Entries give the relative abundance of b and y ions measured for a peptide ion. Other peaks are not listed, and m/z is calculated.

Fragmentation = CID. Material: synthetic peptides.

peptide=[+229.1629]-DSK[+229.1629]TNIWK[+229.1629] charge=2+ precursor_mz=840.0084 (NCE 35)
345.197 (300) [b1];
376.276 (1500) [y1];
432.229 (200) [b2];
502.792 (800) [b5^2];
559.335 (300) [b6^2];
562.355 (1100) [y2];
624.397 (300) [y6^2];
652.374 (200) [b7^2];
667.913 (9999) [y7^2];
675.439 (400) [y3];
789.482 (800) [y4];
890.530 (600) [y5];
1004.578 (800) [b5];
1117.662 (1200) [b6];
1247.788 (200) [y6];
1303.741 (500) [b7];
1334.820 (500) [y7]

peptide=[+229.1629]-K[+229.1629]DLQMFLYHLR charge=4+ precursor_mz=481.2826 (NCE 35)
175.119 (400) [y1];
213.135 (500) [y3^2];
288.203 (700) [y2];
294.666 (900) [y4^2];
351.208 (400) [y5^2];
351.731 (1400) [b2^2];
408.273 (1100) [b3^2];
425.262 (4299) [y3];
445.901 (200) [y10^3];
472.302 (5898) [b4^2];
490.263 (100) [y7^2];
537.823 (9999) [b5^2];
545.642 (800) [b9^3];
583.337 (300) [b10^3];
588.325 (4499) [y4];
611.357 (7900) [b6^2];
668.348 (4499) [y10^2];
701.409 (2199) [y5];
702.455 (1100) [b2];
749.431 (1100) [b8^2];
848.478 (400) [y6];
979.518 (100) [y7]

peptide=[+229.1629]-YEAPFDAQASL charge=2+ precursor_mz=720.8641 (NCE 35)
290.171 (1667) [y3];
418.230 (1667) [y4];
489.267 (833) [y5];
522.276 (1667) [b2];
593.313 (9999) [b3];
604.294 (2500) [y6];
690.366 (2500) [b4];
837.434 (5000) [b5];
848.415 (7502) [y8];
919.452 (1667) [y9];
952.461 (4165) [b6];
1023.498 (6668) [b7];
1151.557 (8331) [b8];
1222.594 (2500) [b9]

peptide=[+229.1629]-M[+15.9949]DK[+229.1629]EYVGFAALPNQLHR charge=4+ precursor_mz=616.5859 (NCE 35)
312.178 (300) [y2];
340.530 (200) [y9^3];
382.712 (3200) [y6^2];
425.262 (500) [y3];
439.254 (900) [y7^2];
474.772 (300) [y8^2];
489.770 (200) [b4^2];
492.233 (300) [b2];
495.937 (100) [y13^3];
510.291 (200) [y9^2];
538.951 (200) [y14^3];
553.320 (600) [y4];
571.302 (500) [b5^2];
583.825 (200) [y10^2];
620.836 (600) [b6^2];
649.347 (1700) [b7^2];
658.037 (500) [y15^3];
661.870 (100) [y12^2];
667.363 (700) [y5];
696.379 (200) [y16^3];
722.881 (1600) [b8^2];
743.402 (100) [y13^2];
758.400 (2700) [b9^2];
764.416 (9999) [y6];
793.918 (7797) [b10^2];
850.460 (5200) [b11^2];
877.500 (500) [y7];
948.537 (200) [y8];
1076.579 (300) [b15^2]

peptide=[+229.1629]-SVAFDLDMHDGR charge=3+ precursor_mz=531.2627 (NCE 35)
175.119 (400) [y1];
232.140 (3899) [y2];
242.617 (1899) [y4^2];
308.137 (4199) [y5^2];
317.202 (300) [b1];
347.167 (2700) [y3];
365.650 (1200) [y6^2];
416.271 (1000) [b2];
422.193 (8300) [y7^2];
479.706 (1100) [y8^2];
484.226 (6098) [y4];
487.308 (4699) [b3];
553.240 (400) [y9^2];
588.759 (400) [y10^2];
615.267 (3401) [y5];
623.310 (1500) [b9^2];
634.376 (2300) [b4];
638.293 (200) [y11^2];
680.824 (8100) [b10^2];
709.335 (800) [b11^2];
730.294 (4499) [y6];
749.403 (9999) [b5];
843.378 (600) [y7];
862.487 (800) [b6];
958.405 (300) [y8];
977.514 (3501) [b7];
1108.555 (1000) [b8]

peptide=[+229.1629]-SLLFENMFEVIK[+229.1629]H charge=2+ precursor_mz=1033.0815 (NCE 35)
317.202 (200) [b1];
430.286 (700) [b2];
513.335 (900) [y2];
543.370 (1100) [b3];
626.419 (600) [y3];
690.439 (800) [b4];
725.487 (600) [y4];
761.900 (200) [y10^2];
819.481 (1300) [b5];
854.530 (500) [y5];
933.524 (1100) [b6];
955.547 (9999) [b12^2];
1001.598 (1000) [y6];
1064.565 (800) [b7];
1132.639 (300) [y7];
1211.633 (700) [b8];
1246.682 (1000) [y8];
1340.676 (1100) [b9];
1375.724 (700) [y9];
1439.744 (1000) [b10];
1522.793 (800) [y10];
1552.828 (900) [b11];
1635.877 (300) [y11];
1748.961 (200) [y12];
1910.086 (300) [b12]

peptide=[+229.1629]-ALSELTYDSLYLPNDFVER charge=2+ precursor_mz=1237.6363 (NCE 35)
414.291 (1000) [b2];
501.323 (700) [b3];
550.298 (3200) [y4];
630.366 (2600) [b4];
665.325 (600) [y5];
743.450 (2700) [b5];
779.368 (300) [y6];
815.891 (400) [y13^2];
844.498 (2099) [b6];
876.421 (9999) [y7];
922.957 (200) [y15^2];
989.505 (5200) [y8];
1007.561 (1100) [b7];
1122.588 (8300) [b8];
1152.568 (3200) [y9];
1209.620 (2500) [b9];
1265.652 (1000) [y10];
1322.704 (2199) [b10];
1352.684 (9101) [y11];
1467.711 (2400) [y12];
1485.767 (5600) [b11];
1598.852 (6601) [b12];
1630.775 (1600) [y13];
1731.822 (1999) [y14];
1809.947 (200) [b14];
1844.906 (1000) [y15];
1924.974 (1500) [b15];
1973.949 (300) [y16]

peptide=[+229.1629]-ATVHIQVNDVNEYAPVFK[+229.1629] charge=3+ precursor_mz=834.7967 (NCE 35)
301.207 (200) [b1];
319.695 (200) [b4^2];
360.236 (200) [y4^2];
376.276 (900) [y1];
395.755 (100) [y5^2];
440.266 (500) [b6^2];
477.287 (100) [y6^2];
489.800 (400) [b7^2];
501.323 (200) [b3];
523.344 (900) [y2];
546.822 (300) [b8^2];
598.829 (100) [y8^2];
604.335 (1899) [b9^2];
622.413 (200) [y3];
638.382 (200) [b4];
653.869 (2099) [b10^2];
705.877 (300) [y10^2];
710.891 (1200) [b11^2];
719.465 (6000) [y4];
751.466 (400) [b5];
762.898 (300) [y11^2];
775.412 (2900) [b12^2];
790.502 (1999) [y5];
812.433 (1300) [y12^2];
856.944 (3300) [b13^2];
879.525 (300) [b6];
892.462 (9999) [b14^2];
933.004 (200) [y14^2];
953.566 (900) [y6];
978.593 (100) [b7];
990.523 (700) [b16^2];
1001.533 (200) [y15^2];
1051.068 (100) [y16^2];
1064.057 (200) [b17^2];
1082.608 (400) [y7];
1101.591 (200) [y17^2];
1196.651 (700) [y8];
1295.720 (200) [y9];
1306.732 (100) [b10];
1410.747 (100) [y10]

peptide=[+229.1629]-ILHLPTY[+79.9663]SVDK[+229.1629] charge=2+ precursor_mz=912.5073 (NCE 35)
343.254 (1600) [b1];
376.276 (6401) [y1];
456.338 (2300) [b2];
491.303 (600) [y2];
559.770 (200) [y7^2];
590.371 (500) [y3];
593.397 (5200) [b3];
617.825 (200) [b8^2];
667.360 (100) [b9^2];
677.403 (200) [y4];
684.842 (300) [y9^2];
706.481 (7499) [b4];
741.384 (600) [y10^2];
803.534 (400) [b5];
904.582 (9999) [b6];
920.433 (300) [y5];
1021.480 (1000) [y6];
1118.533 (8398) [y7];
1147.611 (300) [b7];
1231.617 (2300) [y8];
1234.643 (100) [b8];
1333.712 (200) [b9];
1368.676 (2800) [y9];
1448.739 (3798) [b10];
1481.760 (900) [y10]

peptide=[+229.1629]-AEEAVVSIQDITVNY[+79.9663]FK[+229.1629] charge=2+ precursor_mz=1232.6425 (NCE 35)
376.276 (1600) [y1];
430.250 (1200) [b2];
523.344 (1600) [y2];
559.292 (3701) [b3];
630.330 (6601) [b4];
718.855 (100) [y9^2];
729.398 (9398) [b5];
766.374 (1200) [y3];
818.913 (200) [y11^2];
828.466 (9999) [b6];
868.447 (300) [y12^2];
880.417 (6498) [y4];
915.498 (3601) [b7];
953.500 (600) [y14^2];
979.485 (3000) [y5];
1018.021 (300) [y15^2];
1028.583 (1600) [b8];
1080.533 (7797) [y6];
1082.542 (500) [y16^2];
1156.641 (3798) [b9];
1193.617 (8197) [y7];
1271.668 (7797) [b10];
1308.644 (3300) [y8];
1384.752 (4899) [b11];
1436.702 (300) [y9];
1485.800 (1600) [b12];
1549.786 (2199) [y10];
1584.868 (900) [b13];
1636.818 (7499) [y11];
1698.911 (1000) [b14];
1735.887 (3501) [y12];
1834.955 (1400) [y13];
1905.992 (900) [y14];
1941.941 (700) [b15]

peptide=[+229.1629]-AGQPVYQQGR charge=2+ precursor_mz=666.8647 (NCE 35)
232.140 (200) [y2];
301.207 (1700) [b1];
326.164 (300) [y5^2];
358.229 (2099) [b2];
360.199 (700) [y3];
375.698 (1100) [y6^2];
424.225 (300) [y7^2];
486.287 (9999) [b3];
488.258 (800) [y4];
583.340 (900) [b4];
651.321 (2300) [y5];
682.409 (3501) [b5];
750.389 (200) [y6];
845.472 (3000) [b6];
847.442 (8798) [y7];
973.530 (1800) [b7];
975.501 (1000) [y8];
1032.522 (2800) [y9];
1101.589 (700) [b8];
1158.610 (1300) [b9]